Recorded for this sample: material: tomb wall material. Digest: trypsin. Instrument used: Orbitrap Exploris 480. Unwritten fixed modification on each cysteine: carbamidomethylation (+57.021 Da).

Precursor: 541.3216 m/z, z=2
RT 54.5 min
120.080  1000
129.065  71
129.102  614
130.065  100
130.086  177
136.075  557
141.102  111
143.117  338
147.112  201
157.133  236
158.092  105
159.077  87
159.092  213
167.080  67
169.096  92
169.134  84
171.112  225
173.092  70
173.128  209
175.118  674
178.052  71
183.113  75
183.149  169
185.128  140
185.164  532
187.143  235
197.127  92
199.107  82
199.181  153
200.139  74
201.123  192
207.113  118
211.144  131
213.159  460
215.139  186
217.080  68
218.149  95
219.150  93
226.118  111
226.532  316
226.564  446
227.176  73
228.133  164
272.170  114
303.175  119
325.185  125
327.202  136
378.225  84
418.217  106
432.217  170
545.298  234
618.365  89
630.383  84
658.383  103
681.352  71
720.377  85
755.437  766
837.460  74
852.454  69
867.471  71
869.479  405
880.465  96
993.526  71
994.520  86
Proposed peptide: VLNPLIEAGR
Conf.: very high, 99%
Monoisotopic mass: 1080.6291 Da
Error: -0.5 ppm
Share of listed intensity explained: 32%
Bonds covered: 7 of 9
Measured neutral mass: 1080.629 Da
Order taken from the database: V1-L2, A8-G9
Fragment ions: {"y7": 755.437, "y1": 175.118, "a2": 185.164, "b2": 213.159, "y8": 869.479, "y5": 545.298, "y4": 432.217, "b3": 327.202, "internal-LNP": 325.185, "y3": 303.175, "y1-NH3": 158.092, "y6": 658.383, "y7²⁺": 378.225, "y8-NH3": 852.454}